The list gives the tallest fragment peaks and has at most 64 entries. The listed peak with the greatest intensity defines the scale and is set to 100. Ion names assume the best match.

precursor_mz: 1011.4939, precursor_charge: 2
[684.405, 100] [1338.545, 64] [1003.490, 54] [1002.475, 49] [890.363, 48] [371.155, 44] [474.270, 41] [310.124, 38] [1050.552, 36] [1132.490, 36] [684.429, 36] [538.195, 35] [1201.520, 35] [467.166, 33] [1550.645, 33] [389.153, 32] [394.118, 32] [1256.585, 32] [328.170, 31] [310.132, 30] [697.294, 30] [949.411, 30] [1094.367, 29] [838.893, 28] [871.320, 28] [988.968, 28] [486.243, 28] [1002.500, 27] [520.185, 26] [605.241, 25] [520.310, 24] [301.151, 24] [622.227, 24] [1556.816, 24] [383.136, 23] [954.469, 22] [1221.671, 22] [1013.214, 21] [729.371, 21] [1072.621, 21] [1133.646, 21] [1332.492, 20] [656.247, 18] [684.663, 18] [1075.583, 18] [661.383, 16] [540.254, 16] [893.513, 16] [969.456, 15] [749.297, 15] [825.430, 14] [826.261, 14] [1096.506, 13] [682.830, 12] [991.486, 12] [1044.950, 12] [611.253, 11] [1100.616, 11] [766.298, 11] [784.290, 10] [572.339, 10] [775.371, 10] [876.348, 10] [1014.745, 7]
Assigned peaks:
474.270	y4
684.405	y6 +PI
1133.646	y10
467.166	b3 +C[Propionamide]YE
538.195	b4 +A
1201.520	b10
838.893	b14++
520.185	b4-H2O
784.290	b6-H2O
871.320	b7-H2O
310.124	a2
1002.475	precursor-H2O++
Putative peptide: C[Propionamide]YEATYSQLAHPIQQAK
Assignment confidence: 0.60

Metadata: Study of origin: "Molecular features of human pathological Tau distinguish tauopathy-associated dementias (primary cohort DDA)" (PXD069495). The sample was sourced from Homo sapiens. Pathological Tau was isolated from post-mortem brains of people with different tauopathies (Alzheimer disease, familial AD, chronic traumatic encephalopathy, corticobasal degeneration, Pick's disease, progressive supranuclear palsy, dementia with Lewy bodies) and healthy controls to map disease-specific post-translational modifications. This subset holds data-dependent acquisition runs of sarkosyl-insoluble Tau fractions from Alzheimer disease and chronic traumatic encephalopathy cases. Recorded for this sample: material: cerebral cortex; clinical group: chronic traumatic encephalopathy; extract: sarkosyl-insoluble fraction. Proteins were proteolysed with trypsin. Recorded on timsTOF Pro.